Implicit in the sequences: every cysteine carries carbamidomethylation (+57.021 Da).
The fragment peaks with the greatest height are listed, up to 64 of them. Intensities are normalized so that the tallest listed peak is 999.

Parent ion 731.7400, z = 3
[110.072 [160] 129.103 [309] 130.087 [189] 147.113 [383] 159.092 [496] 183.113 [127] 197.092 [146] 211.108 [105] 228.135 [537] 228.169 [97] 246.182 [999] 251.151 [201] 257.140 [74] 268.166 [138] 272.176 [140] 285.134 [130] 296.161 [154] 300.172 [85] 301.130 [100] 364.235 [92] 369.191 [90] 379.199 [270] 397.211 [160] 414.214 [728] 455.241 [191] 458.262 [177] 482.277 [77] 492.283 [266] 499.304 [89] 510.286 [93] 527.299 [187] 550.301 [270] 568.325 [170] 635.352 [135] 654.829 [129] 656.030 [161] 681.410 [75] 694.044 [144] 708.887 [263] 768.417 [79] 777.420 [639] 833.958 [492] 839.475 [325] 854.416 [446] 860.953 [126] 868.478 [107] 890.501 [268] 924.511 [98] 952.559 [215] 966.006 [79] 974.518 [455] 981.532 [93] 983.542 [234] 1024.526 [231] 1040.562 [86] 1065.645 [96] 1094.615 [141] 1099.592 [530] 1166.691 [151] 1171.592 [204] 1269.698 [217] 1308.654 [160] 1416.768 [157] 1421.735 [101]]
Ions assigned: 147.11: y1 +K, 246.18: y2 +V, 458.26: y4 +PD, 1099.59: y9, 550.30: y9++, 1269.70: y11 +GL, 635.35: y11++, 1416.77: y12 +F, 708.89: y12++, 777.42: y13++ +H, 833.96: y14++ +L, 890.50: y15++ +I, 983.54: y16++ +W, 656.03: y16+++, 1040.56: y17++ +N, 694.04: y17+++, 228.14: b2 +LN, 414.21: b3 +W, 527.30: b4 +I, 924.51: b7 +LHF, 981.53: b8 +G, 1094.62: b9 +L, 868.48: b14++, 974.52: b16++ +PD, 129.10: y1-H2O, 130.09: y1-NH3, 228.17: y2-H2O, 768.42: y13-H2O++, 211.11: b2-NH3, 966.01: b16-NH3++, 499.30: a4, 251.15: LH internal, 257.14: HF-CO internal, 268.17: GLP internal, 272.18: WI-CO internal, 285.13: HF internal, 300.17: WI internal, 301.13: NW internal, 364.24: ILH internal, 455.24: LHFG internal, 110.07: immonium H, 159.09: immonium W
Proposed peptides:
1. LNWILHFGLPPRYQPDVK, probability 0.99
Chemical formula: C106H157N27O24
Calculated mass: 2192.1895 Da
Precursor mass error: +4.0 ppm
Explained intensity: 73%

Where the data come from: The biological material was derived from Homo sapiens. The peptides result from digestion with trypsin. The method of fragmentation was HCD.